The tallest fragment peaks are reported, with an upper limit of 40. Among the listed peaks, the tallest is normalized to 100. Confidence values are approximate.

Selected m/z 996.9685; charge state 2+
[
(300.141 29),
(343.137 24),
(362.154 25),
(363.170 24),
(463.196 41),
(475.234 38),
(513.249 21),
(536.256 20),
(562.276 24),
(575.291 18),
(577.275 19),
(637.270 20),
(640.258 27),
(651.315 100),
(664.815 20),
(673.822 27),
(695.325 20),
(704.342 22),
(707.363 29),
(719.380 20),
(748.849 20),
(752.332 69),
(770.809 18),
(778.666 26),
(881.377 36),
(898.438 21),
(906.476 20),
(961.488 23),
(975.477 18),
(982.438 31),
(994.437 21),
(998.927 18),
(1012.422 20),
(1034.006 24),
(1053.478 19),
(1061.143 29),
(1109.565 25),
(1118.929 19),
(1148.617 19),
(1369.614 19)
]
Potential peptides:
1) MTQIMFETFNVPAMYVA - uncertain, 60%
2) another sequence or form - uncertain, 40%
Neutral mass: 1991.922 Da
Ion assignments:
651.315  y6
881.377  b7
982.438  b8
343.137  b3-H2O

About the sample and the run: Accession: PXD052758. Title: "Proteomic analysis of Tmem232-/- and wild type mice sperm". Organism: Mus musculus. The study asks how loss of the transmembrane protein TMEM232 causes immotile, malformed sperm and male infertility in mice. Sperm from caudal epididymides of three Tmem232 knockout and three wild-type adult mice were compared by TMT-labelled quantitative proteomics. Sample details: material: sperm from caudal epididymis; time: 8 weeks old; multiplexed genotypes: Tmem232 knockout and wild type. Digestion protease: trypsin. Spectra were acquired on timsTOF Pro. Charge deconvolution was applied to those fragments whose charge was readable.